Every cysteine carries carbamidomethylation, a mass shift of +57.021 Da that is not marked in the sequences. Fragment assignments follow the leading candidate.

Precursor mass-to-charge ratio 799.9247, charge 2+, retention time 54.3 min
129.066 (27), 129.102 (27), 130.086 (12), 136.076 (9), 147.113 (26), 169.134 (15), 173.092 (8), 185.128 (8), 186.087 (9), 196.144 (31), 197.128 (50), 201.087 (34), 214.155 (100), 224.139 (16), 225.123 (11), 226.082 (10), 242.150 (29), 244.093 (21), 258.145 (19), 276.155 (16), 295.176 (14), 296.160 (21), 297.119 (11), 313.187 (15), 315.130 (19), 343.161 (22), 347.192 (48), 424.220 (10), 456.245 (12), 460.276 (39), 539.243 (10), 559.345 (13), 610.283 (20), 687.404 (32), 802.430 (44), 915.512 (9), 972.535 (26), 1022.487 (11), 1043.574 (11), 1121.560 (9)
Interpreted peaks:
ion	m/z
int AG	129.066
y1-18	129.102
y1-17	130.086
y1	147.113
int AE-28	173.092
int IA	185.128
int NA	186.087
int AE	201.087
a2	214.155
b2-18	224.139
b2-17	225.123
int EN-18	226.082
b2	242.150
int EN	244.093
y2-18	258.145
y2	276.155
b3-18	295.176
b3-17	296.160
int AEN-18	297.119
b3	313.187
int AEN	315.130
int GLDG	343.161
y3	347.192
b4-18	424.220
y4	460.276
b5-17	539.243
y5	559.345
b6-17	610.283
y7	687.404
y8	802.430
y9	915.512
y10	972.535
b11-18	1022.487
y11	1043.574
b12-18	1121.560
Match: QIAENAGLDGAVIAEK
P(correct): 99%
Runners-up: none
Molecular formula: C68H115N19O25 | Calculated mass: 1597.8312 Da | Error: +2.3 ppm | Share of listed intensity explained: 87% | Cleavages seen: 12 of 15 | Taxon: Treponema denticola | Observed mass: 1597.835 Da

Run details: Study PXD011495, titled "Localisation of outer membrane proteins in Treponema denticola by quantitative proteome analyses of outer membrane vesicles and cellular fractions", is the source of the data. Sample organism: Treponema denticola ATCC 35405. Experimental condition: strain: ATCC 35405. Digested with trypsin. Mass spectrometer: Q Exactive.